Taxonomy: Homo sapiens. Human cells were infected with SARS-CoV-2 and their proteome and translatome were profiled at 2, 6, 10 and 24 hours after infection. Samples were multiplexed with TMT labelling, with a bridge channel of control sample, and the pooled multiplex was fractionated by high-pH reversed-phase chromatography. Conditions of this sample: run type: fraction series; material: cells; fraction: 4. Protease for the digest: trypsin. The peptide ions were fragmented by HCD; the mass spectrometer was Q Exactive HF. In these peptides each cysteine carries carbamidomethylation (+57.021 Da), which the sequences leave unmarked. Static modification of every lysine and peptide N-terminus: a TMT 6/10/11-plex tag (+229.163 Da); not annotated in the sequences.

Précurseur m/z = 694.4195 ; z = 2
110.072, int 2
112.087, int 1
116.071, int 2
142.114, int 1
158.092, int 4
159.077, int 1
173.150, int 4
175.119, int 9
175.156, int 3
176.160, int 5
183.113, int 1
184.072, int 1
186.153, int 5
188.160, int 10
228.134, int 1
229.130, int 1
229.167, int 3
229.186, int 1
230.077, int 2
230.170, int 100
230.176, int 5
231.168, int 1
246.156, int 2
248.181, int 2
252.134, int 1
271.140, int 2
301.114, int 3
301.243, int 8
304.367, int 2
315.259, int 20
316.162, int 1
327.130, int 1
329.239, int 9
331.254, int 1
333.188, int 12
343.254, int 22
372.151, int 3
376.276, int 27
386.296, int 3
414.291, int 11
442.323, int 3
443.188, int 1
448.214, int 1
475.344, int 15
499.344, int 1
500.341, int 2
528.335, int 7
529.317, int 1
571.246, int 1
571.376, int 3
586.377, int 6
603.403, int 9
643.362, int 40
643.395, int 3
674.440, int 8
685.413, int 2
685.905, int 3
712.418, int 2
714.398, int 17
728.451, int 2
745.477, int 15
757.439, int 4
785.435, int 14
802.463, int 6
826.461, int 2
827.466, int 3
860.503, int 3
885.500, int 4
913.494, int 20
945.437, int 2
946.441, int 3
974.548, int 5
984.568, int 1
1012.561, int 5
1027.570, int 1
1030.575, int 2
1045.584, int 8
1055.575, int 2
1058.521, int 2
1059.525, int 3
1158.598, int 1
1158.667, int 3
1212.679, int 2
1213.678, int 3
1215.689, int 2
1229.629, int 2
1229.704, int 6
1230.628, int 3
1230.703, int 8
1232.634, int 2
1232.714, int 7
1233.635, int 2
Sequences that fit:
1. LANDAAQVK 99%
Modifications: only the fixed ones | Molecular formula: C55[13C]8H108N14[15N]2O18 | Calculated mass: 1386.8237 Da | Intensity explained: 68% | Bonds covered: 8 of 8 | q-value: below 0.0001 | Observed mass: 1386.824 Da | Residues the ladder does not order: none
Peaks accounted for:
376.276 y1+
475.344 y2+
603.403 y3+
674.440 y4+
745.477 y5+
860.503 y6+
974.548 y7+
1045.584 y8+
343.254 b1+
414.291 b2+
528.335 b3+
643.362 b4+
714.398 b5+
785.435 b6+
913.494 b7+
1012.561 b8+
586.377 y3-NH3+
728.451 y5-NH3+
1027.570 y8-H2O+
315.259 a1+
386.296 a2+
500.341 a3+
757.439 a6+
885.500 a7+
984.568 a8+
685.413 p-H2O++
685.905 p-NH3++
228.134 QV internal
230.077 ND internal
271.140 AAQ internal
301.114 AND internal
372.151 ANDA internal
230.170 cleaved tag